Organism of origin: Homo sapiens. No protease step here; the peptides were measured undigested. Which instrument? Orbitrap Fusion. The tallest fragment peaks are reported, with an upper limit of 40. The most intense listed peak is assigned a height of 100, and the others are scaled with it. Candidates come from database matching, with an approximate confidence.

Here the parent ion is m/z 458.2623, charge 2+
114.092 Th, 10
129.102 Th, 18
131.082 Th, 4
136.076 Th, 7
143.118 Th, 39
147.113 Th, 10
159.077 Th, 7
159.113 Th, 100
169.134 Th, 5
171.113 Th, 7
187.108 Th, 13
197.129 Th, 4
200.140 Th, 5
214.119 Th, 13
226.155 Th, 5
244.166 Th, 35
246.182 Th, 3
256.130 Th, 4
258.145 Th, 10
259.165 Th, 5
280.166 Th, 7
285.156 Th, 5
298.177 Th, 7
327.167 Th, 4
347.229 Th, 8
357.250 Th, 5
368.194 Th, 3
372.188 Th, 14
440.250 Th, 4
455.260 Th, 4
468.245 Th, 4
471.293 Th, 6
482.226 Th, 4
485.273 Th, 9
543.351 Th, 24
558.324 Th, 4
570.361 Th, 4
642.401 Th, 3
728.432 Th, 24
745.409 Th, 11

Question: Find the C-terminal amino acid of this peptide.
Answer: K, lysine.

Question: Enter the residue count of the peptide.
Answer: The peptide is 9 residues long.

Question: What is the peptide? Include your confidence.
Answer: GISDPVTVK, 99%

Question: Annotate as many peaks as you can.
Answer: a2 (143.118) | y5 (543.351) | y1-H2O (129.102) | y7 (745.409) | y1 (147.113) | b3 (258.145) | y3 (347.229) | int PVT-H2O (280.166) | b2 (171.113) | int PVT (298.177) | y2 (246.182)
Probable second peptide in the scan: SVSAVNLPK (2+), giving b2 (187.108) | y2 (244.166) | y3 (357.250) | y4 (471.293) | y5 (570.361) | y7 (728.432)